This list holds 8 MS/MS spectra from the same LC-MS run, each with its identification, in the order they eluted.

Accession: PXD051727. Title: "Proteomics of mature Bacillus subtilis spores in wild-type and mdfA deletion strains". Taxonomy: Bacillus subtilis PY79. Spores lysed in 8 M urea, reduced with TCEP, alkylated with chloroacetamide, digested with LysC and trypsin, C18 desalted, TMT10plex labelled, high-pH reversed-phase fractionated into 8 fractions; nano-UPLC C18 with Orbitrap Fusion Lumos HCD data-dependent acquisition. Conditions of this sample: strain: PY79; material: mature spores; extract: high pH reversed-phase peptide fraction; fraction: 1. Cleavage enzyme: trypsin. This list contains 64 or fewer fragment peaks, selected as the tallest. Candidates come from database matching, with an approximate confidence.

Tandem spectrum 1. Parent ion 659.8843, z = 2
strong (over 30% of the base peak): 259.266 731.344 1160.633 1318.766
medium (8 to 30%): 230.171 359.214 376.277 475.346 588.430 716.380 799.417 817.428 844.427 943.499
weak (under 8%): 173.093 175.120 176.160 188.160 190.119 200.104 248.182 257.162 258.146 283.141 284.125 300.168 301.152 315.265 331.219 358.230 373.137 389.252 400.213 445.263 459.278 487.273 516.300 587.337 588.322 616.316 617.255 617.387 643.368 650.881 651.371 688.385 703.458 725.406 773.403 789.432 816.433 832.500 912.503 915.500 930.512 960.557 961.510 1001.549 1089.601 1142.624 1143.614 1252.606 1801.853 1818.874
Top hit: [+229.1629]-EQEDIVK[+229.1629]
Conf.: 99%
Other contenders: none close
What each peak is:
376.277 → y_1+
475.346 → y_2+
588.430 → y_3+
703.458 → y_4+
832.500 → y_5+
960.557 → y_6+
359.214 → b_1+
487.273 → b_2+
616.316 → b_3+
731.344 → b_4+
844.427 → b_5+
943.499 → b_6+
331.219 → a_1+
459.278 → a_2+
588.322 → a_3+
816.433 → a_5+
915.500 → a_6+
650.881 → precursor-H2O++
651.371 → precursor-NH3++
1318.766 → precursor+
373.137 → int QED
230.171 → whole tag

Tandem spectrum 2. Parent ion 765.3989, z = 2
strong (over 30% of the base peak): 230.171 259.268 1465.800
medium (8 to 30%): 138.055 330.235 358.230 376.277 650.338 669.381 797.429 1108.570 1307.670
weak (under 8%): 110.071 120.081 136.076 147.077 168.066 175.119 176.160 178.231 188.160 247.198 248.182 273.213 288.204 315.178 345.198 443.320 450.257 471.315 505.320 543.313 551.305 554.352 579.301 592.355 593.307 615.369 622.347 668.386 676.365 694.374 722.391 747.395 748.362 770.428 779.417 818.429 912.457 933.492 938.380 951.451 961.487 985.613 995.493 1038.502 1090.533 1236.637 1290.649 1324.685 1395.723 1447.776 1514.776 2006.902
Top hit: [+229.1629]-QLM[+15.9949]DEYEK[+229.1629]
Conf.: 99%
Other contenders: none close
What each peak is:
376.277 → y_1+
505.320 → y_2+
668.386 → y_3+
797.429 → y_4+
912.457 → y_5+
358.230 → b_1+
471.315 → b_2+
779.417 → y_4-H2O+
995.493 → y_6-CH4SO+
1108.570 → y_7-CH4SO+
554.352 → b_3-CH4SO+
669.381 → b_4-CH4SO+
961.487 → b_6-CH4SO+
1090.533 → b_7-CH4SO+
330.235 → a_1+
443.320 → a_2+
136.076 → immonium Y
230.171 → whole tag

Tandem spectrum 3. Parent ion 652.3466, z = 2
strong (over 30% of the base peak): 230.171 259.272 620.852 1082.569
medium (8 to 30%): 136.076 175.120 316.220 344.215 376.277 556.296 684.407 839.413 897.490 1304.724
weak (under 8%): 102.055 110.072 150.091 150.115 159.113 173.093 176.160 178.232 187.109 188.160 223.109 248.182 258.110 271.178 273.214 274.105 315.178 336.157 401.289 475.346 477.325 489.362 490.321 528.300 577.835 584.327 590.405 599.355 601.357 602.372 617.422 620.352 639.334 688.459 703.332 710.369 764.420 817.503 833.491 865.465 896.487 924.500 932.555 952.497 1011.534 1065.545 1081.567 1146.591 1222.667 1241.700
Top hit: [+229.1629]-NPDM[+15.9949]AELIR
Conf.: 90%
Other contenders: none close
What each peak is:
175.120 → y_1+
401.289 → y_3+
344.215 → b_1+
556.296 → b_3+
703.332 → b_4+
271.178 → y_2-NH3+
684.407 → y_6-CH4SO+
896.487 → y_8-CH4SO+
639.334 → b_4-CH4SO+
710.369 → b_5-CH4SO+
839.413 → b_6-CH4SO+
952.497 → b_7-CH4SO+
316.220 → a_1+
528.300 → a_3+
620.352 → precursor-CH4SO++
102.055 → immonium E
230.171 → whole tag

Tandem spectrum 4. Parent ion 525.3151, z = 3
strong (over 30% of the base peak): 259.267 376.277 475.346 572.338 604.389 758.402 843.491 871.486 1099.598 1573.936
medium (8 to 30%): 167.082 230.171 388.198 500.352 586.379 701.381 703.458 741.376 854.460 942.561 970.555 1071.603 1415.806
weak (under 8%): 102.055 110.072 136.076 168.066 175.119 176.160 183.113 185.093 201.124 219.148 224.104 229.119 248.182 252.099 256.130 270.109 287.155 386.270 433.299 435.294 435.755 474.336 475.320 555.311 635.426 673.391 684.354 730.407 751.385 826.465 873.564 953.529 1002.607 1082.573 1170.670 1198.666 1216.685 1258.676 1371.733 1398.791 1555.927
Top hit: [+229.1629]-RADEGIVEVK[+229.1629]
Conf.: 99%
Other contenders: none close
What each peak is:
376.277 → y_1+
475.346 → y_2+
604.389 → y_3+
703.458 → y_4+
873.564 → y_6+
1002.607 → y_7+
386.270 → b_1+
572.338 → b_3+
701.381 → b_4+
758.402 → b_5+
871.486 → b_6+
970.555 → b_7+
1099.598 → b_8+
1198.666 → b_9+
586.379 → y_3-H2O+
1170.670 → y_9-H2O+
555.311 → b_3-NH3+
684.354 → b_4-NH3+
741.376 → b_5-NH3+
854.460 → b_6-NH3+
953.529 → b_7-NH3+
1082.573 → b_8-NH3+
673.391 → a_4+
730.407 → a_5+
843.491 → a_6+
942.561 → a_7+
1071.603 → a_8+
1573.936 → precursor+
201.124 → int VE-CO
229.119 → int VE
102.055 → immonium E
230.171 → whole tag

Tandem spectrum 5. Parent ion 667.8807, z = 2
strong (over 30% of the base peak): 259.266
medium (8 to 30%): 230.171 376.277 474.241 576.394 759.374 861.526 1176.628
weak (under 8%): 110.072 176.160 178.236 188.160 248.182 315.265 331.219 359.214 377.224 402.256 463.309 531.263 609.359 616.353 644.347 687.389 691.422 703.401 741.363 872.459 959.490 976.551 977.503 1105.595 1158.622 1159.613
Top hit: [+229.1629]-EDGTVDIK[+229.1629]
Conf.: 95%
Other contenders: none close
What each peak is:
376.277 → y_1+
861.526 → y_6+
976.551 → y_7+
359.214 → b_1+
474.241 → b_2+
531.263 → b_3+
959.490 → b_7+
331.219 → a_1+
230.171 → whole tag

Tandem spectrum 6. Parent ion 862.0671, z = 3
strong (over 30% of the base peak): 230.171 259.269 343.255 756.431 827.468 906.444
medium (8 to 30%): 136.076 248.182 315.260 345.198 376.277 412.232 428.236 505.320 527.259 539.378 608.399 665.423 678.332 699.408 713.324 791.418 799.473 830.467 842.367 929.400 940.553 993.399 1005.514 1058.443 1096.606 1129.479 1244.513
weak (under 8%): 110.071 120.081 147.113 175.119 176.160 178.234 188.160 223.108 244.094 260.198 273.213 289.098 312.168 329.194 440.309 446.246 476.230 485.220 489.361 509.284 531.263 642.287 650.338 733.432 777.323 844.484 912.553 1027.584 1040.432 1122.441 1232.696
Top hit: [+229.1629]-IPVC[+57.0215]GAISSYNAESEADDM[+15.9949]GPR
Conf.: 99%
Other contenders: none close
What each peak is:
175.119 → y_1+
329.194 → y_3+
476.230 → y_4+
777.323 → y_7+
993.399 → y_9+
1122.441 → y_10+
343.255 → b_1+
440.309 → b_2+
539.378 → b_3+
699.408 → b_4+
756.431 → b_5+
827.468 → b_6+
940.553 → b_7+
1027.584 → b_8+
312.168 → y_3-NH3+
412.232 → y_4-CH4SO+
527.259 → y_5-CH4SO+
642.287 → y_6-CH4SO+
713.324 → y_7-CH4SO+
842.367 → y_8-CH4SO+
929.400 → y_9-CH4SO+
1058.443 → y_10-CH4SO+
1129.479 → y_11-CH4SO+
1096.606 → b_9-H2O+
315.260 → a_1+
799.473 → a_6+
912.553 → a_7+
289.098 → int C[+57.0215]GA
485.220 → int PVC[+57.0215]GA
136.076 → immonium Y
230.171 → whole tag

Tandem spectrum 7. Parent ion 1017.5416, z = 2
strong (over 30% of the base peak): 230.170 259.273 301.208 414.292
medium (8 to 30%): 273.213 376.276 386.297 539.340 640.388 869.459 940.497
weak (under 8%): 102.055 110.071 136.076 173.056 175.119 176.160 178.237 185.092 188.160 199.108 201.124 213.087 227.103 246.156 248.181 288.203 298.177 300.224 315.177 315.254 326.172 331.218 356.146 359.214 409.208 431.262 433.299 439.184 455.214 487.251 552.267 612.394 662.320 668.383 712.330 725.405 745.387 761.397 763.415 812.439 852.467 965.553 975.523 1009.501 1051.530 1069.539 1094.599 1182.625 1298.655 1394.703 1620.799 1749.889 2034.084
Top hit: [+229.1629]-ALPEPDIEAGSGEYK[+229.1629]
Conf.: 99%
Other contenders: none close
What each peak is:
376.276 → y_1+
539.340 → y_2+
668.383 → y_3+
725.405 → y_4+
812.439 → y_5+
869.459 → y_6+
940.497 → y_7+
1069.539 → y_8+
1182.625 → y_9+
1394.703 → y_11+
1620.799 → y_13+
301.208 → b_1+
414.292 → b_2+
640.388 → b_4+
852.467 → b_6+
965.553 → b_7+
1094.599 → b_8+
1051.530 → y_8-H2O+
273.213 → a_1+
386.297 → a_2+
612.394 → a_4+
2034.084 → precursor+
185.092 → int PD-CO
199.108 → int PE-CO
213.087 → int PD
227.103 → int PE
326.172 → int PDI
439.184 → int PEPD
455.214 → int EPDI
552.267 → int PEPDI
102.055 → immonium E
136.076 → immonium Y
230.170 → whole tag

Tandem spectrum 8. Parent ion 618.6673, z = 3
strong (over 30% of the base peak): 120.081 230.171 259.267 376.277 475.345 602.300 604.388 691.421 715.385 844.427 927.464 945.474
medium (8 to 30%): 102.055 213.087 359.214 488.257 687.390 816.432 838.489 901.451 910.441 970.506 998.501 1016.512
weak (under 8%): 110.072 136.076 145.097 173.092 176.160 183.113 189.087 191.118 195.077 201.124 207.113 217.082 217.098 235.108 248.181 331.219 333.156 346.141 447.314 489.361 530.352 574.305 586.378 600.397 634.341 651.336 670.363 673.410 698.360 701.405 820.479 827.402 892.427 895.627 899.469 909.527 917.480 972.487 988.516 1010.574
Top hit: [+229.1629]-EENLETAFSEVK[+229.1629]
Conf.: 99%
Other contenders: none close
What each peak is:
376.277 → y_1+
475.345 → y_2+
604.388 → y_3+
691.421 → y_4+
838.489 → y_5+
909.527 → y_6+
1010.574 → y_7+
359.214 → b_1+
488.257 → b_2+
602.300 → b_3+
715.385 → b_4+
844.427 → b_5+
945.474 → b_6+
1016.512 → b_7+
586.378 → y_3-H2O+
673.410 → y_4-H2O+
820.479 → y_5-H2O+
698.360 → b_4-NH3+
827.402 → b_5-NH3+
927.464 → b_6-H2O+
998.501 → b_7-H2O+
331.219 → a_1+
574.305 → a_3+
687.390 → a_4+
816.432 → a_5+
917.480 → a_6+
988.516 → a_7+
145.097 → int TA-CO
173.092 → int TA
189.087 → int SE-CO
207.113 → int FS-CO
217.082 → int SE
217.098 → int FS-H2O
235.108 → int FS
102.055 → immonium E
120.081 → immonium F
230.171 → whole tag